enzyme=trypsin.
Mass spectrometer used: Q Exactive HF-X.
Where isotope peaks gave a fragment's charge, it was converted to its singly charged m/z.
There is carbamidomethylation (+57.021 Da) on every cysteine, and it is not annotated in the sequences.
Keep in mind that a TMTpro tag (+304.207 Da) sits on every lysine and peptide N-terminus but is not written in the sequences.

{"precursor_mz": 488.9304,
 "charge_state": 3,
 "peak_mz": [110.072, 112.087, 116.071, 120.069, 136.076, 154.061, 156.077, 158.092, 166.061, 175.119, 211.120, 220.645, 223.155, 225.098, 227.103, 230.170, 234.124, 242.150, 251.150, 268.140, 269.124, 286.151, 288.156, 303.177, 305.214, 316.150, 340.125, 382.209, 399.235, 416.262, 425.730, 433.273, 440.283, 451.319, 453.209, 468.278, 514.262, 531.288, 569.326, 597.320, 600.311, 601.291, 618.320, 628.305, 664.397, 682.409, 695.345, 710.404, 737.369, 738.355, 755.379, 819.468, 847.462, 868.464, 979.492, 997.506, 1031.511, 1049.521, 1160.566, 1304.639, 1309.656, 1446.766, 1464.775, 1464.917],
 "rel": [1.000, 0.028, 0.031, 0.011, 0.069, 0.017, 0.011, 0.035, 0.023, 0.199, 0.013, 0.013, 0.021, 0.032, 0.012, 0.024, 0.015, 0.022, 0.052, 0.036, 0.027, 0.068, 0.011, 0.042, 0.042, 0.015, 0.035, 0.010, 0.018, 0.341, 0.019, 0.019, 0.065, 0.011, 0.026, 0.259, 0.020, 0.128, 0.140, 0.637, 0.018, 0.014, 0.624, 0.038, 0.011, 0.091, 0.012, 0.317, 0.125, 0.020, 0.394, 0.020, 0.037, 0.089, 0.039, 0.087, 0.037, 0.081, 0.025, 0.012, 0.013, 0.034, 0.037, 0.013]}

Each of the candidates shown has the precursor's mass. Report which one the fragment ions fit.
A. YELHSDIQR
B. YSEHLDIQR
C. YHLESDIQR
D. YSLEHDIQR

The peptide is YELHSDIQR (A).

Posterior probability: 0.99
Peak labels: 175.12 y(1)+ +R | 303.18 y(2)+ +Q | 416.26 y(3)+ +I | 531.29 y(4)+ +D | 618.32 y(5)+ +S | 755.38 y(6)+ +H | 868.46 y(7)+ +L | 997.51 y(8)+ +E | 468.28 b(1)+ +Y | 597.32 b(2)+ +E | 710.40 b(3)+ +L | 847.46 b(4)+ +H | 1049.52 b(6)+ +SD | 158.09 y(1)-NH3+ | 286.15 y(2)-NH3+ | 399.24 y(3)-NH3+ | 514.26 y(4)-NH3+ | 600.31 y(5)-H2O+ | 601.29 y(5)-NH3+ | 737.37 y(6)-H2O+ | 738.36 y(6)-NH3+ | 425.73 y(7)-H2O++ | 979.49 y(8)-H2O+ | 1031.51 b(6)-H2O+ | 440.28 a(1)+ | 569.33 a(2)+ | 682.41 a(3)+ | 819.47 a(4)+ | 1464.78 precursor+ | 223.16 internal LH-CO | 225.10 internal HS | 242.15 internal IQ | 251.15 internal LH | 316.15 internal SDI | 340.13 internal HSD | 453.21 internal LHSD | 110.07 H immonium | 112.09 R-NH3 immonium | 136.08 Y immonium | 305.21 intact tag